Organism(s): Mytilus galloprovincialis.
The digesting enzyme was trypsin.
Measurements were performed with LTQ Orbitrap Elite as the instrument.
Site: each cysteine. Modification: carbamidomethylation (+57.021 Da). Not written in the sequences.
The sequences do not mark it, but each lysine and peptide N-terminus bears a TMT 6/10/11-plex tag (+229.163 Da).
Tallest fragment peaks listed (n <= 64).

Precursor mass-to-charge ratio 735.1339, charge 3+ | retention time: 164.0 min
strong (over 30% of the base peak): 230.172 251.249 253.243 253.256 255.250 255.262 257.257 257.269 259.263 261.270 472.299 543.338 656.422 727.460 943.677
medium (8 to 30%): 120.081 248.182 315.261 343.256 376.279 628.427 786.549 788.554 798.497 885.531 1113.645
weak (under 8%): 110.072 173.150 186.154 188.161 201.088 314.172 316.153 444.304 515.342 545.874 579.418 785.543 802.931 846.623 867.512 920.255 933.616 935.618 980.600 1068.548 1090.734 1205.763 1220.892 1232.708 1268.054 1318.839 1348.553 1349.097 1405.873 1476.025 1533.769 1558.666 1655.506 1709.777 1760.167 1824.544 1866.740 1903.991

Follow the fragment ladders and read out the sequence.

Neutral precursor mass: 2202.380 Da, from m/z 735.1339 at charge 3+.

y series, reading in from the C-terminus, initial value water plus a proton (19.018):
y1 376.279: +357.261 = K(+229.16)
y3 846.623: +470.344 = possibly K(+229.16) + L/I (order not shown)
y4 943.677: +97.054 = P
y6 1205.763: +262.086 = possibly D + F, or M + M (order not shown)
From the last y ion to the intact peptide (MH+): 997.62 = residues left unassigned

The b-ion series, read from the N-terminus, with a start of 1.007 (one proton):
b1 343.256: +342.249 = L/I with the terminal +229.16
b2 472.299: +129.043 = E
b3 543.338: +71.039 = A
b4 656.422: +113.084 = L/I
b5 727.460: +71.038 = A
b6 798.497: +71.037 = A
b7 885.531: +87.034 = S
b9 1113.645: +228.114 = possibly D + L/I, or E + V (order not shown)

b 885.531 plus y 1205.763 differs from the neutral mass plus two protons by 113.10 = L/I
b 1113.645 plus y 1205.763 differs from the neutral mass plus two protons by 115.01 = D
b 1113.645 plus y 943.677 differs from the neutral mass plus two protons by 147.07 = F

The steps fix LEALAASLDFP<gap 470.344>K, where a mass stands for residues that they leave open. L is written for L/I.

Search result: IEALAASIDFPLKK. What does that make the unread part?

- LK(+229.16): calculated 470.342, observed 470.344
Peptide mass: 2202.360 Da (calculated).

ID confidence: very strong, 99%
Explained peaks: Imm-F 120.08, whole tag 230.17, internal-EAL 314.17, a1 315.26, internal-SID 316.15, b1 343.26, y1 376.28, a2 444.30, b2 472.30, a3 515.34, b3 543.34, y5++ 545.87, a4 628.43, b4 656.42, b5 727.46, b6 798.50, y3 846.62, b7-H2O 867.51, b7 885.53, y4 943.68, b8-H2O 980.60, b9 1113.65, y6 1205.76